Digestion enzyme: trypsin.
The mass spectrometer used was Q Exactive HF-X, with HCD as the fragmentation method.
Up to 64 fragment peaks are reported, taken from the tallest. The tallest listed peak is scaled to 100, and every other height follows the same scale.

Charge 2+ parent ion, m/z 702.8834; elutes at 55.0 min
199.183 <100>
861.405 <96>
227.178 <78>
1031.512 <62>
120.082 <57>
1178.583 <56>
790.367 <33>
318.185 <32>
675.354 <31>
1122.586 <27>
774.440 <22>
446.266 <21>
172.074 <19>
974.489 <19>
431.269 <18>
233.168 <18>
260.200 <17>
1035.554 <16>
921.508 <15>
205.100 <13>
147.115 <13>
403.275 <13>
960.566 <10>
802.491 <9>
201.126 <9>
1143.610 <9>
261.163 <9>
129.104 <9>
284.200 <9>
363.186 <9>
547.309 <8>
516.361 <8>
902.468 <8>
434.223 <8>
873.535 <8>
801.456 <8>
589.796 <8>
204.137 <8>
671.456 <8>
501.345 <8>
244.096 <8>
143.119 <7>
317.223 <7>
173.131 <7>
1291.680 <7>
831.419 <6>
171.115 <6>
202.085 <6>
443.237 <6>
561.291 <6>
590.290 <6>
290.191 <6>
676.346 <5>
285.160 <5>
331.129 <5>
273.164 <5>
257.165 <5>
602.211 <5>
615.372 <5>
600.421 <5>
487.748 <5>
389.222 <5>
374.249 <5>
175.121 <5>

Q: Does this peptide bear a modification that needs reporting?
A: No.

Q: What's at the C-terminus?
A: Residue: lysine (K).

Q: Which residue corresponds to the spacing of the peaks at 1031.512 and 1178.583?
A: The peaks are 147.071 apart, matching phenylalanine (F) with residue mass 147.068.

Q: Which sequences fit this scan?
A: LLFGIADNDGEIK
Chance of being right: 99%
Competing matches: none close

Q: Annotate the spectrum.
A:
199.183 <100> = a2
861.405 <96> = y8
227.178 <78> = b2
1031.512 <62> = y10
120.082 <57> = immonium F
1178.583 <56> = y11
790.367 <33> = y7
318.185 <32> = int. LFG
675.354 <31> = unknown
1122.586 <27> = unknown
774.440 <22> = unknown
446.266 <21> = y4
172.074 <19> = unknown
974.489 <19> = y9
431.269 <18> = b4
233.168 <18> = int. LF-CO
260.200 <17> = y2
1035.554 <16> = unknown
921.508 <15> = unknown
205.100 <13> = int. FG
147.115 <13> = y1
403.275 <13> = a4
960.566 <10> = unknown
802.491 <9> = unknown
201.126 <9> = unknown
1143.610 <9> = unknown
261.163 <9> = int. LF
129.104 <9> = y1-H2O
284.200 <9> = unknown
363.186 <9> = unknown
547.309 <8> = unknown
516.361 <8> = unknown
902.468 <8> = unknown
434.223 <8> = unknown
873.535 <8> = unknown
801.456 <8> = unknown
589.796 <8> = y11++
204.137 <8> = unknown
671.456 <8> = unknown
501.345 <8> = unknown
244.096 <8> = unknown
143.119 <7> = int. GI-CO
317.223 <7> = unknown
173.131 <7> = unknown
1291.680 <7> = y12
831.419 <6> = unknown
171.115 <6> = int. GI
202.085 <6> = unknown
443.237 <6> = unknown
561.291 <6> = y5
590.290 <6> = unknown
290.191 <6> = unknown
676.346 <5> = unknown
285.160 <5> = unknown
331.129 <5> = unknown
273.164 <5> = unknown
257.165 <5> = unknown
602.211 <5> = unknown
615.372 <5> = unknown
600.421 <5> = unknown
487.748 <5> = y9++
389.222 <5> = int. FGIA
374.249 <5> = b3
175.121 <5> = unknown
Apparently also in the isolation window: GNISNFVQLAGMR/2 at m/z 703.87, with b2 = 172.074, y1 = 175.121, b3 = 285.160, y3 = 363.186, y4 = 434.223, y5 = 547.309, y7 = 774.440, y8 = 921.508, y9 = 1035.554, y10 = 1122.586